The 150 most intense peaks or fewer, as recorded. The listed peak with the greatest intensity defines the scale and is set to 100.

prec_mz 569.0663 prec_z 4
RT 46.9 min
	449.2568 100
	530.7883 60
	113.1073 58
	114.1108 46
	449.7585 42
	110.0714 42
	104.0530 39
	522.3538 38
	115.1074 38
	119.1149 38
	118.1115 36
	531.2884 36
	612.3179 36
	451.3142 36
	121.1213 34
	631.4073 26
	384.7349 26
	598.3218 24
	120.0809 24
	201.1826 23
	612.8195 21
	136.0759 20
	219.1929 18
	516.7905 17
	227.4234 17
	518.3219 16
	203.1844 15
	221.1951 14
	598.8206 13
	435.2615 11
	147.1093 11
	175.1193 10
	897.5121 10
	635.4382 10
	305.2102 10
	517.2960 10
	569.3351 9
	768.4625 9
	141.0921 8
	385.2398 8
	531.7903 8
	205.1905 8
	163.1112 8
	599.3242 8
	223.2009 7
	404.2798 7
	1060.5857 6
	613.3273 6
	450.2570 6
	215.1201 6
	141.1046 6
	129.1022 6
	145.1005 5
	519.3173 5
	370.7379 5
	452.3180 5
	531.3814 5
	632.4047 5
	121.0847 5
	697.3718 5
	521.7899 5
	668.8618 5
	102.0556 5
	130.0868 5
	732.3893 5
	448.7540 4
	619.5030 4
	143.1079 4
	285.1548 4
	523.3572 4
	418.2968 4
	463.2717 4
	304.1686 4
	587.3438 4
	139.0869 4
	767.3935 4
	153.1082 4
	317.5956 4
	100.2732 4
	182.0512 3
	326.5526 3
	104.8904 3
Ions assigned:
  102.0556 immonium E
  104.0530 immonium M
  110.0714 immonium H
  113.1073 reporter
  114.1108 reporter
  115.1074 reporter
  118.1115 reporter
  119.1149 reporter
  121.1213 reporter
  136.0759 immonium Y
  285.1548 internal LGN
  305.2102 whole tag
  384.7349 b4(2+)
  385.2398 b4(2+) iso1
  404.2798 b1
  449.2568 b5(2+)
  449.7585 b5(2+) iso1
  450.2570 b5(2+) iso2
  451.3142 y1
  452.3180 y1 iso1
  518.3219 b2
  522.3538 y2
  523.3572 y2 iso1
  530.7883 b6(2+)
  531.2884 b6(2+) iso1
  531.7903 b6(2+) iso2
  612.3179 b7(2+)
  612.8195 b7(2+) iso1
  631.4073 b3
  632.4047 b3 iso1
  635.4382 y3
  668.8618 b8(2+)
  697.3718 b9(2+)
  768.4625 b4
  897.5121 b5
Leading candidate: (itraq8)-VNIHEYYLGNMLAK(itraq8), probability 0.99
Precursor mass error: -6.1 ppm
Share of listed intensity explained: 70%
Bond coverage: 12 of 13
Precursor neutral mass: 2272.236 Da
Residues whose order the peaks leave open: N10-M11

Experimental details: Sample: Capra hircus. Sample conditions: strain: Anhui white goat; material: ovary; itraq mix: prepubertal and pubertal ovaries. Enzyme used for proteolysis: trypsin. The experiment used Q Exactive HF as its mass spectrometer.